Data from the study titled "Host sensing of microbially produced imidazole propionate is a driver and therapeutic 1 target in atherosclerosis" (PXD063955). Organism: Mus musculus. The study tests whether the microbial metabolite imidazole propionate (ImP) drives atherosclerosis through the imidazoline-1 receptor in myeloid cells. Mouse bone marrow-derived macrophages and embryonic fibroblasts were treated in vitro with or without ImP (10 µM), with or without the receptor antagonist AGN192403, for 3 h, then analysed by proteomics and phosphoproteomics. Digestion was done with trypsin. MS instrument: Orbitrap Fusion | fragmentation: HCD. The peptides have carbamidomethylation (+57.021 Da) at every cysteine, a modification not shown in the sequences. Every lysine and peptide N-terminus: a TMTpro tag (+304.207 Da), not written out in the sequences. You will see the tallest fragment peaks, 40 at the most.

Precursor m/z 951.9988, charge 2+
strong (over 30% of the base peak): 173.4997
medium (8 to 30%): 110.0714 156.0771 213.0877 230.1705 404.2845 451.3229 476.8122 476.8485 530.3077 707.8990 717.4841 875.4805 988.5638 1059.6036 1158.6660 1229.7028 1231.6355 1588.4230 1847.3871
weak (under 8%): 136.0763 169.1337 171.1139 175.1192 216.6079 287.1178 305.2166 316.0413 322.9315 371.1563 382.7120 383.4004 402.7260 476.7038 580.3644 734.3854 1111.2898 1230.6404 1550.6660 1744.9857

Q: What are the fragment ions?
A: 156.0771: y1 +H, 287.1178: y2 +M, 875.4805: b5, 988.5638: b6 +I, 1059.6036: b7 +A, 1158.6660: b8 +V, 1229.7028: b9 +A, 110.0714: H immonium, 305.2166: intact tag

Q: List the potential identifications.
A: EIQEAIAVANATTMH
How sure: 0.99
Not ruled out: -

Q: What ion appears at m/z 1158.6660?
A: m/z 1158.6660 is due to b8, that is, the first 8 residues (EIQEAIAV), charge 1+.

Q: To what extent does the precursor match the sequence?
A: That is an error of -0.6 ppm, since the calculated m/z is 951.9994.

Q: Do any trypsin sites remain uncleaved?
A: None were missed.

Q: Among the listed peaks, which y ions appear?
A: y1 and y2.